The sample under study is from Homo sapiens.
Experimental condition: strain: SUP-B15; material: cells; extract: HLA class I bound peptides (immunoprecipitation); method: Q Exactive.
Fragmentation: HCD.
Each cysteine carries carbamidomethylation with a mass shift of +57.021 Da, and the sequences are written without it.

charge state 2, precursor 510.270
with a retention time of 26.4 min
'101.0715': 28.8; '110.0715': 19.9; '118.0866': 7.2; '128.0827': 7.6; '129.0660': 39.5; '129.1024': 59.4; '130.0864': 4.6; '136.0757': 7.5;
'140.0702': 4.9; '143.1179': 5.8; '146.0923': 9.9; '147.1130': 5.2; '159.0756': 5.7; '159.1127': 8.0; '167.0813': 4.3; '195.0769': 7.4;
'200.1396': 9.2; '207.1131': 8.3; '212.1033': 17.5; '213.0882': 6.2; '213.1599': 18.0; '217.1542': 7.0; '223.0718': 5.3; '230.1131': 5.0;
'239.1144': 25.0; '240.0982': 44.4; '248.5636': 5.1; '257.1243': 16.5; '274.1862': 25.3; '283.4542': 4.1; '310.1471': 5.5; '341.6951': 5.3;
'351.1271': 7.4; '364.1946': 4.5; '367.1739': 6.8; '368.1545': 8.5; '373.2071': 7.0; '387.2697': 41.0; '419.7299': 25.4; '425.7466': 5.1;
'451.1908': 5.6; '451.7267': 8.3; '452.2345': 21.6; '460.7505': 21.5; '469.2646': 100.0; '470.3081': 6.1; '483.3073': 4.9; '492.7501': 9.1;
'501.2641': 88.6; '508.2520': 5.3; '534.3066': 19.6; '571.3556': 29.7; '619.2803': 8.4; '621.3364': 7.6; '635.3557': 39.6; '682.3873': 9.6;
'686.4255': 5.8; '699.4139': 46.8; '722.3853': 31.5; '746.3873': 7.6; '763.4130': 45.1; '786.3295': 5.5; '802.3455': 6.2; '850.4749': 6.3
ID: QQQTM(ox)LRV (confidence 0.99)
Modified residues: oxidation on M5; Theoretical neutral mass: 1018.5230 Da; Matched intensity: 47%; Bond coverage: 6 of 7; Source protein: Phosphofurin acidic cluster sorting protein 1 (PACS1, Q6VY07); Precursor neutral mass: 1018.525 Da
Peak identities: {"y_1+": 118.0866, "y_2+": 274.1862, "y_3+": 387.2697, "y_4+": 534.3066, "y_5+": 635.3557, "y_6+": 763.4130, "b_2+": 257.1243, "b_7++": 451.7267, "y_4-CH4SO+": 470.3081, "y_5-CH4SO+": 571.3556, "y_6-CH4SO+": 699.4139, "y_6-NH3+": 746.3873, "y_6-H2O++": 373.2071, "b_2-H2O+": 239.1144, "b_2-NH3+": 240.0982, "b_3-H2O+": 367.1739, "b_3-NH3+": 368.1545, "a_1+": 101.0715, "prec-H2O++": 501.2641}